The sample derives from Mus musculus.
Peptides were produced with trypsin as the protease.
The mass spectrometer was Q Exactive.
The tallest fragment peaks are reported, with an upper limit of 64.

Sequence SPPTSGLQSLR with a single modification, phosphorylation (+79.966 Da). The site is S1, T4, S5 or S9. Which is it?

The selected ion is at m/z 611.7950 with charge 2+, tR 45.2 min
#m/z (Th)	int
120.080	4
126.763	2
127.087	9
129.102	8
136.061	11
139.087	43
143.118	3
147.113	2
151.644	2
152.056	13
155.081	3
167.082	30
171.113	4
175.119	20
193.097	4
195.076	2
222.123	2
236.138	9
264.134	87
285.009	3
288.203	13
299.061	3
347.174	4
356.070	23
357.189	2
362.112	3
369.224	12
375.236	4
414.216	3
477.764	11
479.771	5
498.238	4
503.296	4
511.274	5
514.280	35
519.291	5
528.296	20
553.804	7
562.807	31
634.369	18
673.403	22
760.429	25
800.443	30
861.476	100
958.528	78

When tested against y10++ at 528.296, y8+ at 861.476 and y9+ at 958.528, the placement at S1 holds and the placement at T4 does not. The evidence from y7+ at 760.429, y8+ at 861.476 and y9+ at 958.528 fits S1 and not S5. When tested against y7+ at 760.429, y8+ at 861.476 and y9+ at 958.528, the placement at S1 holds and the placement at S9 does not. Site: S1. Peptide: S[+79.9663]PPTSGLQSLR.

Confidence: 0.99
Ion assignments:
m/z 175.12: y1+
m/z 288.20: y2+
m/z 375.24: y3+
m/z 503.30: y4+
m/z 673.40: y6+
m/z 760.43: y7+
m/z 861.48: y8+
m/z 958.53: y9+
m/z 479.77: y9++
m/z 528.30: y10++
m/z 362.11: b3+
m/z 519.29: y10-H2O++
m/z 167.08: b2-H3PO4+
m/z 264.13: b3-H3PO4+
m/z 562.81: parent-H3PO4++
m/z 143.12: int. GL-CO
m/z 171.11: int. GL